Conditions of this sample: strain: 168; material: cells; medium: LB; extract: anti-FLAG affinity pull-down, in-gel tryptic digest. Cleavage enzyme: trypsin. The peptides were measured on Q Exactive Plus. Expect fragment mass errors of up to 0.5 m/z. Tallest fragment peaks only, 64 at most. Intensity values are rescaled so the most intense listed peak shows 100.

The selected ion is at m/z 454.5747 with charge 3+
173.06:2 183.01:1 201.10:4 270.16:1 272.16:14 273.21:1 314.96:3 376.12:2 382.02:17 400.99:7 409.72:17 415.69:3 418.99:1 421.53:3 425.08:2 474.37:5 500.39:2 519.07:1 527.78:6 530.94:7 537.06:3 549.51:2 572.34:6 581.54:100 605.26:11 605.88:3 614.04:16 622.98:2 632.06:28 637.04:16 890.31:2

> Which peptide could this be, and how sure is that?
{"VTTLM(+15.99)GDKVEPR": 0.99}

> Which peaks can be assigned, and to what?
581.54 y_10++
632.06 y_11++
382.02 y_10-H2O+++
272.16 y_2
530.94 y_9++
572.34 y_10-H2O++
474.37 y_8++
201.10 b_2
314.96 y_5++
622.98 y_11-H2O++
173.06 a_2

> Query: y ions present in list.
y2, y5, y8, y9, y10 and y11.

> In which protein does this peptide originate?
DNA topoisomerase 4 subunit B (parE, Q59192), residues 614 to 625.